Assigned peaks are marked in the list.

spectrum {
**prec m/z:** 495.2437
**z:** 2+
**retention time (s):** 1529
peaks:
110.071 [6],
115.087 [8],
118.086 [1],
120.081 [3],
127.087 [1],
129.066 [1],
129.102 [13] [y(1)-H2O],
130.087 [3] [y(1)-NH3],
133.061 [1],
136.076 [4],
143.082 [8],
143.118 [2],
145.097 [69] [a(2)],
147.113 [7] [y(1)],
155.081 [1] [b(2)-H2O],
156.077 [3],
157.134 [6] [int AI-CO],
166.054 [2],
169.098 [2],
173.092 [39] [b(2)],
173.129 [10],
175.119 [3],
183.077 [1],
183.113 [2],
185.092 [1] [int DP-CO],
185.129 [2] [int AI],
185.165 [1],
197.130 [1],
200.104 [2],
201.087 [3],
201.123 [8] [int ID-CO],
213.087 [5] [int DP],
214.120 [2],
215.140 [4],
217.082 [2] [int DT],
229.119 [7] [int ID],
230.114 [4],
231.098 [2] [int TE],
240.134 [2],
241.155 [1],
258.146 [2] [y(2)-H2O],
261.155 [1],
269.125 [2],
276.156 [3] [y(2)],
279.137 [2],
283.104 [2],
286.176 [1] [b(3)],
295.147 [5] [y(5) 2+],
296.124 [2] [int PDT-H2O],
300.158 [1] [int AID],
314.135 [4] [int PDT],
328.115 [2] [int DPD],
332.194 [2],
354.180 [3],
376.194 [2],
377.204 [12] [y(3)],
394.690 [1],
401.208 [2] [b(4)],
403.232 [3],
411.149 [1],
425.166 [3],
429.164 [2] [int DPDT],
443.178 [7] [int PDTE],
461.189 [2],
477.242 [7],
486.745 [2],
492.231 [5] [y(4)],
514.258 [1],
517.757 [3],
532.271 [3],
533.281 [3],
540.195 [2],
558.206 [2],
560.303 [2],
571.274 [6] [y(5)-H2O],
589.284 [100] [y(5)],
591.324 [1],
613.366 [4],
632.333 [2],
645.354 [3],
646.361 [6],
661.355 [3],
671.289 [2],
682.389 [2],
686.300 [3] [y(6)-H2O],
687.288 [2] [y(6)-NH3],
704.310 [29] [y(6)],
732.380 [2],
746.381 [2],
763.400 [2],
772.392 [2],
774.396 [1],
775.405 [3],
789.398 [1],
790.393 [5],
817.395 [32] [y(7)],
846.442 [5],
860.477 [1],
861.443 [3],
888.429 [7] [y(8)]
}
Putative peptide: TAIDPDTEK 99%
Chemical formula: C41H68N10O18 | Share of listed intensity explained: 68% | Source protein: Cadherin-1 (cdh1, Q90Z37) | Residues: 496-504 | Residues the ladder does not order: none

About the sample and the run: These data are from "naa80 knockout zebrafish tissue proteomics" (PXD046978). Organism(s): Danio rerio. Sample details: material: gut; genotype: wild type. Enzyme: trypsin. Data were collected with HCD fragmentation on Orbitrap Exploris 480.